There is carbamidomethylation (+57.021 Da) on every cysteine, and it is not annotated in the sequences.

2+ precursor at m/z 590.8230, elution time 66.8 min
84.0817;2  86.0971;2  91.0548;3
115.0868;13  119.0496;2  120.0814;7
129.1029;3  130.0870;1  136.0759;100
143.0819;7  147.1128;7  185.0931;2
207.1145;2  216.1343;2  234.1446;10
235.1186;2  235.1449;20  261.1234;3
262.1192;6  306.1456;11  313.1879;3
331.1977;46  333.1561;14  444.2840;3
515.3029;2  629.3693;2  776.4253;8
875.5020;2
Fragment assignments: 147.1128 y1 +K; 234.1446 y2 +S; 331.1977 y3 +P; 444.2840 y4 +L; 629.3693 y6 +NA; 776.4253 y7 +F; 875.5020 y8 +V; 143.0819 b2 +AA; 306.1456 b3 +Y; 129.1029 y1-H2O; 130.0870 y1-NH3; 216.1343 y2-H2O; 313.1879 y3-H2O; 115.0868 a2; 185.0931 int(PS); 262.1192 int(FN); 333.1561 int(FNA); 84.0817 imm(K-NH3); 86.0971 imm(L/I); 120.0814 imm(F); 136.0759 imm(Y)
Possible peptides:
#1 AAYVFNALPSK (99%)
Modifications: none
Monoisotopic mass: 1179.6288 Da
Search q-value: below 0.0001

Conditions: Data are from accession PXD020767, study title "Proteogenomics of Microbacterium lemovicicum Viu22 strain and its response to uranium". In terms of species, the sample is from Microbacterium sp. LEw-1055. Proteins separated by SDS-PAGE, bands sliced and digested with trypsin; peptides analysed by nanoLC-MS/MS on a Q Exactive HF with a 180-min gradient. Recorded for this sample: strain: Viu22. The peptides result from digestion with trypsin. Instrument | Q Exactive HF.